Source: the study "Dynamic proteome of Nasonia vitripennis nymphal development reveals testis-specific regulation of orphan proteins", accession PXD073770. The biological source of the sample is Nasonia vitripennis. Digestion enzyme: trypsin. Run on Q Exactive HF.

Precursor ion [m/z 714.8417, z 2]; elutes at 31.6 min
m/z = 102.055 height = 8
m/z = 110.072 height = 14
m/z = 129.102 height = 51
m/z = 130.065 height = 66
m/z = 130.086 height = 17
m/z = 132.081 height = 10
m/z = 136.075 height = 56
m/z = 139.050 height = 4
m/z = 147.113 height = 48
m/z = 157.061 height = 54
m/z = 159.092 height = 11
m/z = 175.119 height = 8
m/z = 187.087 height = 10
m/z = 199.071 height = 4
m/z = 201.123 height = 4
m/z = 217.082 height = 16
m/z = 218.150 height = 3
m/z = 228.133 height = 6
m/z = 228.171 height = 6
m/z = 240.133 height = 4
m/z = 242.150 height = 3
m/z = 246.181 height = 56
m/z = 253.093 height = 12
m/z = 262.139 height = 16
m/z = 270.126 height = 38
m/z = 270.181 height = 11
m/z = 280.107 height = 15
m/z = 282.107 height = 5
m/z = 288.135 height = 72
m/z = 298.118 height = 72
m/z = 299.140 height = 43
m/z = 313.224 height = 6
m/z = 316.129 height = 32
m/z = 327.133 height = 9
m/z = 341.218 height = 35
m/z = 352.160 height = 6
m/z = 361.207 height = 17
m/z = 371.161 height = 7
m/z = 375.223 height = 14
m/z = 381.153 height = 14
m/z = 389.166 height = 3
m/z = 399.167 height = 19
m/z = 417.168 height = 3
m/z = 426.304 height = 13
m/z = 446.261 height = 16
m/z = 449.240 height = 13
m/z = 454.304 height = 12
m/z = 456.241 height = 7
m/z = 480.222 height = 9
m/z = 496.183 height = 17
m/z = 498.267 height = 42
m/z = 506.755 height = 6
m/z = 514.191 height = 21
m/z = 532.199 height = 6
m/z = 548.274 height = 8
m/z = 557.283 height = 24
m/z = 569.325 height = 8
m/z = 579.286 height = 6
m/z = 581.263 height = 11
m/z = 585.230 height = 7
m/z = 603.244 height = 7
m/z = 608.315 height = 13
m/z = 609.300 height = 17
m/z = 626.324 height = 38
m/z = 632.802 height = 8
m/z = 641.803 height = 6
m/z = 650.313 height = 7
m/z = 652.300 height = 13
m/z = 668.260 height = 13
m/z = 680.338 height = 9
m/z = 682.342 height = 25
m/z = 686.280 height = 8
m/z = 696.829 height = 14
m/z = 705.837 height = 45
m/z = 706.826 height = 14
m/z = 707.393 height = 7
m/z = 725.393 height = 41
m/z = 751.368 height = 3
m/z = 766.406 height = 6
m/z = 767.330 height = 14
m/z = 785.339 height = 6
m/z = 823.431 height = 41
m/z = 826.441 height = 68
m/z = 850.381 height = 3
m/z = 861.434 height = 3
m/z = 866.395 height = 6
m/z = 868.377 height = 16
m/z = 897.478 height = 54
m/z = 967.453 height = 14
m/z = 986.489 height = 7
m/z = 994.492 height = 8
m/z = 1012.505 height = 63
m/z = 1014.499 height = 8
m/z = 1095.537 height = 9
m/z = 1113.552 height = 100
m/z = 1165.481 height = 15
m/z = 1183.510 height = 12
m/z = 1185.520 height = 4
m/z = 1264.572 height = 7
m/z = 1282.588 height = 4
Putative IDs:
1. EWTDATVQHDVK | 99%
Chemical formula: C62H93N17O22 | Theoretical neutral mass: 1427.6681 Da | Precursor error: +0.5 ppm | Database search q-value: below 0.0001 | Source protein: Delta-aminolevulinic acid dehydratase (100120866, A0A7M7G5S9) | Position in protein: 409-420 | Neutral mass: 1427.669 Da | Residues whose order the peaks leave open: none
Fragment ions:
mz,ion
1113.552,y10
288.135,a2
298.118,b2-H2O
826.441,y7
1012.505,y9
246.181,y2
897.478,y8
129.102,y1-H2O
147.113,y1
705.837,precursor-H2O²⁺
498.267,y4
725.393,y6
626.324,y5
316.129,b2
557.283,y10²⁺
514.191,b4-H2O
399.167,b3-H2O
130.086,y1-NH3
609.300,y5-NH3
361.207,y3
217.082,int(TD)
1165.481,b10-H2O
381.153,int(QHD)
110.072,immonium H
608.315,y5-H2O
449.240,y8²⁺
253.093,int(HD)
1183.510,b10
159.092,immonium W
480.222,int(VQHD)
1095.537,y10-H2O
548.274,y10-H2O²⁺
102.055,a1
994.492,y9-H2O
686.280,b6-H2O
585.230,b5-H2O
650.313,y11²⁺
603.244,b5
506.755,y9²⁺
532.199,b4
228.133,int(VQ)
785.339,b7-H2O
641.803,y11-NH3²⁺
228.171,y2-H2O
352.160,int(HDV)
201.123,int(TV)
199.071,int(TD-H2O)
389.166,int(TDAT)